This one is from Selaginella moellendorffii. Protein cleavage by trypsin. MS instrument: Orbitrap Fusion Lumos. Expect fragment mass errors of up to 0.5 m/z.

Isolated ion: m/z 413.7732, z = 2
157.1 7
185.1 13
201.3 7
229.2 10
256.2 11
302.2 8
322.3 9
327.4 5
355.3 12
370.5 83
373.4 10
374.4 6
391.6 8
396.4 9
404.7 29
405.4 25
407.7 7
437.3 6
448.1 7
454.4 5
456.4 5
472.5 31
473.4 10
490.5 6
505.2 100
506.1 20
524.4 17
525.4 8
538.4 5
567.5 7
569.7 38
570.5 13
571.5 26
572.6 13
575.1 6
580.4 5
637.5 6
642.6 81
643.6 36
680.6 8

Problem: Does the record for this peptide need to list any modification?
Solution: No, none to report.

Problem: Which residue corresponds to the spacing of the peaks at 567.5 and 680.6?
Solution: Taking the difference yields 113.1, in agreement with leucine or isoleucine (L/I), residue mass 113.1.

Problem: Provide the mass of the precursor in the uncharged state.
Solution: Evaluating 2 × (m/z − 1.00728) gives 825.532 Da.

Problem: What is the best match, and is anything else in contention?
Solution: SPAVVLLK, firm

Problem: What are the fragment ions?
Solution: a2 157.1, b2 185.1, b3 256.2, a4 327.4, b4 355.3, y7²⁺ 370.5, y3 373.4, parent-H2O²⁺ 404.7, b5-NH3 437.3, y4 472.5, y4 iso1 473.4, b6 567.5, y5 571.5, y5 iso1 572.6, y6 642.6, y6 iso1 643.6, b7 680.6

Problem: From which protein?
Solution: Protein disulfide-isomerase (SELMODRAFT_422791, D8SJJ7), residues 248 to 255.

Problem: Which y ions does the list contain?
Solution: y3, y4, y5, y6 and y7.

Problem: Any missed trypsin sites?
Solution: Zero missed sites.